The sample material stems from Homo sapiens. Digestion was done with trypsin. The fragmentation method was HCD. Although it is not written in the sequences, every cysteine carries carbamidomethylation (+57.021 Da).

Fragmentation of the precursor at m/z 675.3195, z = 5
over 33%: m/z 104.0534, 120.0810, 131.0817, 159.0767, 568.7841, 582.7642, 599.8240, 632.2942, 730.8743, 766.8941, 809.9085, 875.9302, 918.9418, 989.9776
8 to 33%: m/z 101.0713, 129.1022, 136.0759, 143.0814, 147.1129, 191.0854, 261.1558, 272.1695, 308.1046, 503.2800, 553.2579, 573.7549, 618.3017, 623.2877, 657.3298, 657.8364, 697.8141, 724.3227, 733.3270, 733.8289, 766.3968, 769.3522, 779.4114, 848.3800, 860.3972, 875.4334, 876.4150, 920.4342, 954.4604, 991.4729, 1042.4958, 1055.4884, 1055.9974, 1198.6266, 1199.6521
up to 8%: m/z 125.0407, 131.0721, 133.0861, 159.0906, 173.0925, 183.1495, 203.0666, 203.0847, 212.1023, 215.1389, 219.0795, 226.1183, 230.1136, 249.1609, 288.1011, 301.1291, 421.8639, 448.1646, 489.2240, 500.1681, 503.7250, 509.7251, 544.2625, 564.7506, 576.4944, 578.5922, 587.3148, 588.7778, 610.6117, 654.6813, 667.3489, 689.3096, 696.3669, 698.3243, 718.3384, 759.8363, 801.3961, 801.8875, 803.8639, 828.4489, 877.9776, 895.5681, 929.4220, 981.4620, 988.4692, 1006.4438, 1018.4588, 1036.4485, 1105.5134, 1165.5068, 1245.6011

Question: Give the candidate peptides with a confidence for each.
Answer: SASDSSGKQSTQVMAASMSAFDPLKNQDEINK [firm]

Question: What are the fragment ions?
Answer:
imm Q: 101.0713
imm M: 104.0534
imm F: 120.0810
y1-H2O: 129.1022
y2 2+: 131.0817
int. AA: 143.0814
y1: 147.1129
b2: 159.0767
int. SM-CO: 191.0854
int. SD: 203.0666
int. MA: 203.0847
int. TQ-H2O: 212.1023
int. SM: 219.0795
int. TQ: 230.1136
y2: 261.1558
b5: 448.1646
y4: 503.2800
b11-H2O 2+: 509.7251
b12-H2O 2+: 573.7549
b12 2+: 582.7642
y10 2+: 599.8240
y5: 618.3017
b13-H2O 2+: 623.2877
b13 2+: 632.2942
y11 2+: 657.3298
y11 2+ 13C: 657.8364
b14-NH3 2+: 689.3096
int. PLKNQD: 696.3669
b14 2+: 697.8141
b15-H2O 2+: 724.3227
y12 2+: 730.8743
b15 2+: 733.3270
b15 2+ 13C: 733.8289
b16-H2O 2+: 759.8363
y13 2+: 766.3968
y13 2+ 13C: 766.8941
y14-NH3 2+: 801.3961
b17-NH3 2+: 803.8639
y14 2+: 809.9085
b9: 848.3800
y7: 860.3972
y15 2+: 875.4334
y15 2+ 13C: 875.9302
b26 3+: 876.4150
y16 2+: 918.9418
y17 2+: 954.4604
y18-NH3 2+: 981.4620
y18 2+: 989.9776
b11-H2O: 1018.4588
b11: 1036.4485
y19 2+: 1055.4884
y19 2+ 13C: 1055.9974
y10: 1198.6266

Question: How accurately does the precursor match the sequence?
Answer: Calculated m/z: 675.3195; error: 0.0 ppm.

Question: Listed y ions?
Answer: y1, y2, y4, y5, y7, y10, y11, y12, y13, y14, y15, y16, y17, y18 and y19.

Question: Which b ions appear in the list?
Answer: b2, b5, b9, b11, b12, b13, b14, b15 and b26.